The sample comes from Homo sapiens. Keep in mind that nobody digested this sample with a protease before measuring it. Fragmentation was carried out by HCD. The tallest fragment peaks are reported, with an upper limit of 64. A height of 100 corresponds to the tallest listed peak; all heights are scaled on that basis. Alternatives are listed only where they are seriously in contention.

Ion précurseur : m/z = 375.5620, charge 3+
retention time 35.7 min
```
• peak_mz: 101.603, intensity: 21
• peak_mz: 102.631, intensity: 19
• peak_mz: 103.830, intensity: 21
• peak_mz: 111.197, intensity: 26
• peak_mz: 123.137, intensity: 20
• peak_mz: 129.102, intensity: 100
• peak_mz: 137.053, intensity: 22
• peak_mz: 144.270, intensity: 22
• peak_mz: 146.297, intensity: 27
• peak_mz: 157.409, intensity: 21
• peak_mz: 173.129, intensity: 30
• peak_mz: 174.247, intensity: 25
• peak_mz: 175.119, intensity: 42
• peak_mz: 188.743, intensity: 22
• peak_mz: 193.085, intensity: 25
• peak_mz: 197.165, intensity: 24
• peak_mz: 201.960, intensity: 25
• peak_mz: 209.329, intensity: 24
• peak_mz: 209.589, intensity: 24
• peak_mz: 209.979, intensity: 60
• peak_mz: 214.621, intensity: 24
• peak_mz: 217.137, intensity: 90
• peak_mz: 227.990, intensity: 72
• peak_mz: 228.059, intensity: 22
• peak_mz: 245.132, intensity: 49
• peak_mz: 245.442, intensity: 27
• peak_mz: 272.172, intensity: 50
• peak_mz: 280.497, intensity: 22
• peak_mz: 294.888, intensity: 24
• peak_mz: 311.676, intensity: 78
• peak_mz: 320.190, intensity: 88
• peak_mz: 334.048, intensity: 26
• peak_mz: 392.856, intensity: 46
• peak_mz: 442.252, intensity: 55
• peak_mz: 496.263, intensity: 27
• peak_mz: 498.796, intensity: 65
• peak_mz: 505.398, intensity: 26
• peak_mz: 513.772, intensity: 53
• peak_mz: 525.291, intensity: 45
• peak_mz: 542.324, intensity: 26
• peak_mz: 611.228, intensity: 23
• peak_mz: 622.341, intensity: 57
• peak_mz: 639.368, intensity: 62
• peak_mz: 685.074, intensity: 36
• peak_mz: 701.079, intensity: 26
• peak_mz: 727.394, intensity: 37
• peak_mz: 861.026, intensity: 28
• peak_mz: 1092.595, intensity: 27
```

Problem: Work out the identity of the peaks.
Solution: 175.119 -> y_1, 214.621 -> y_3-17^2, 311.676 -> y_5-17^2, 320.190 -> y_5^2, 442.252 -> y_7^2, 498.796 -> y_8^2, 525.291 -> y_4-17, 542.324 -> y_4, 622.341 -> y_5-17, 639.368 -> y_5

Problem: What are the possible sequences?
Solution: KIMLPPRNR
Assignment confidence: firm